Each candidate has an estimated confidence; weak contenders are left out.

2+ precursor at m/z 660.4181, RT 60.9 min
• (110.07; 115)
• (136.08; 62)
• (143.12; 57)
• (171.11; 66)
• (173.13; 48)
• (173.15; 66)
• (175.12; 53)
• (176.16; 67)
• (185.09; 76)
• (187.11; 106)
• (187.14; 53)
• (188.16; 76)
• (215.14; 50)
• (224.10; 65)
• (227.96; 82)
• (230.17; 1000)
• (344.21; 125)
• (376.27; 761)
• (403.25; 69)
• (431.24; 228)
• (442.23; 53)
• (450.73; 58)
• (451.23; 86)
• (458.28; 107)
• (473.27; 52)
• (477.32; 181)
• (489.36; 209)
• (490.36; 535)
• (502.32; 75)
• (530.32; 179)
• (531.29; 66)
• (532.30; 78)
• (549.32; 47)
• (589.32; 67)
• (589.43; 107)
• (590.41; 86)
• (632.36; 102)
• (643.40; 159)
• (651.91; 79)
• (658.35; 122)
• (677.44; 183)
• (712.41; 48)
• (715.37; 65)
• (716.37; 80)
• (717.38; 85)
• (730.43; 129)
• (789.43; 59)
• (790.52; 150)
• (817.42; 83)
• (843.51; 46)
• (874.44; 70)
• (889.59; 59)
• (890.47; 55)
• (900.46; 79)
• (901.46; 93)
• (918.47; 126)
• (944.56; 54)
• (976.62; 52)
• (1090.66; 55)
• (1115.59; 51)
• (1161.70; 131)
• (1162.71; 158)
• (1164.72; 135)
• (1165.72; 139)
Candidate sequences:
1. (+229.16)-NSVLSLTK(+229.16)	99%
Mods: a TMT 6/10/11-plex tag on the N-terminus and a TMT 6/10/11-plex tag on K8
Formula: C53[13C]8H108N12[15N]2O17
Precursor mass error: -0.7 ppm
Cleavages seen: 7 of 7
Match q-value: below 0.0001
Protein: GH22266p (Dmel\CG13907, Q9W0L6)
Position in protein: 511-518
Protein's organism: Drosophila melanogaster
Measured neutral mass: 1318.822 Da
Residues whose order the peaks leave open: none
Annotated peaks:
• (110.07; 115) "?"
• (136.08; 62) "?"
• (143.12; 57) "?"
• (171.11; 66) "?"
• (173.13; 48) "?"
• (173.15; 66) "?"
• (175.12; 53) "?"
• (176.16; 67) "?"
• (185.09; 76) "?"
• (187.11; 106) "?"
• (187.14; 53) "?"
• (188.16; 76) "?"
• (215.14; 50) "?"
• (224.10; 65) "?"
• (227.96; 82) "?"
• (230.17; 1000) "cleaved tag"
• (344.21; 125) "b1"
• (376.27; 761) "y1"
• (403.25; 69) "a2"
• (431.24; 228) "b2"
• (442.23; 53) "?"
• (450.73; 58) "?"
• (451.23; 86) "?"
• (458.28; 107) "?"
• (473.27; 52) "?"
• (477.32; 181) "y2"
• (489.36; 209) "?"
• (490.36; 535) "?"
• (502.32; 75) "a3"
• (530.32; 179) "b3"
• (531.29; 66) "?"
• (532.30; 78) "?"
• (549.32; 47) "?"
• (589.32; 67) "?"
• (589.43; 107) "?"
• (590.41; 86) "y3"
• (632.36; 102) "?"
• (643.40; 159) "b4"
• (651.91; 79) "p-NH3++"
• (658.35; 122) "?"
• (677.44; 183) "y4"
• (712.41; 48) "b5-H2O"
• (715.37; 65) "?"
• (716.37; 80) "?"
• (717.38; 85) "?"
• (730.43; 129) "b5"
• (789.43; 59) "?"
• (790.52; 150) "y5"
• (817.42; 83) "?"
• (843.51; 46) "b6"
• (874.44; 70) "?"
• (889.59; 59) "y6"
• (890.47; 55) "?"
• (900.46; 79) "?"
• (901.46; 93) "?"
• (918.47; 126) "?"
• (944.56; 54) "b7"
• (976.62; 52) "y7"
• (1090.66; 55) "?"
• (1115.59; 51) "?"
• (1161.70; 131) "?"
• (1162.71; 158) "?"
• (1164.72; 135) "?"
• (1165.72; 139) "?"

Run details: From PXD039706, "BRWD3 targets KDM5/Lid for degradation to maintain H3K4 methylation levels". The sample was prepared from Drosophila melanogaster. Sample conditions: material: embryos; time: 18-24 h after egg laying; extract: anti-HA immunoprecipitation; mixed conditions: BRWD3-HA IP and Oregon-R control IP, 3 replicates each. The proteins underwent trypsin digestion. Tandem mass spectra were obtained on Orbitrap Fusion by means of HCD fragmentation.